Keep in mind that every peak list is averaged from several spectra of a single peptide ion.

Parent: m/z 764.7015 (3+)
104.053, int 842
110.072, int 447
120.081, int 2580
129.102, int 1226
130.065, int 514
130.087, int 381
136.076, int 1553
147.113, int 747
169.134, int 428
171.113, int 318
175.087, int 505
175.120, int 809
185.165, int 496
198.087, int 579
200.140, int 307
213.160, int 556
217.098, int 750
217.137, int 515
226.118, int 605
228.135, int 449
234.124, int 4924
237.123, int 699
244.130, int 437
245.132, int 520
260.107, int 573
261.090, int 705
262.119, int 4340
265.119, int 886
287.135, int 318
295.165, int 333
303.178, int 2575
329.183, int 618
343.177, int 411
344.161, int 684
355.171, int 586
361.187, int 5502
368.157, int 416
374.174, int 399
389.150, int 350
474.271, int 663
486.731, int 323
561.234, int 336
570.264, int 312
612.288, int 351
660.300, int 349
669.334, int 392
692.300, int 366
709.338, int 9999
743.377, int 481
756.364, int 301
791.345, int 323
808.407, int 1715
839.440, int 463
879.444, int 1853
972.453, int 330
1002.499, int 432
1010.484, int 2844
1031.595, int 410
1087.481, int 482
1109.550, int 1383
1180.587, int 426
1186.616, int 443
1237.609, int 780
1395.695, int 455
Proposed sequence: NFVLMEYGTGAVMAVPGHDQR
Probability: 99%
PTMs: none
Monoisotopic mass: 2291.0827 Da
Species: Escherichia coli
Order not shown by the fragments: N1-F2, M5-T9, G17-D19
Assignments:
709.338  y6
361.187  b3
234.124  a2
262.119  b2
1010.484  y9
120.081  imm(F)
303.178  y2
879.444  y8
808.407  y7
136.076  imm(Y)
1109.550  y10
104.053  imm(M)
175.120  y1
1237.609  y12
261.090  int(ME)
344.161  b3-NH3
474.271  b4
329.183  int(TGAV)
355.171  y6^2
213.160  int(VL)
245.132  int(LM)
217.137  int(LM-CO)
185.165  int(VL-CO)
228.135  int(GAV)
110.072  imm(H)
1180.587  y11
343.177  b3-H2O
374.174  int(LME)
612.288  y5
287.135  int(GTGA)
171.113  int(AV)

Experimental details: Taxon: Escherichia coli. Fragmented by HCD.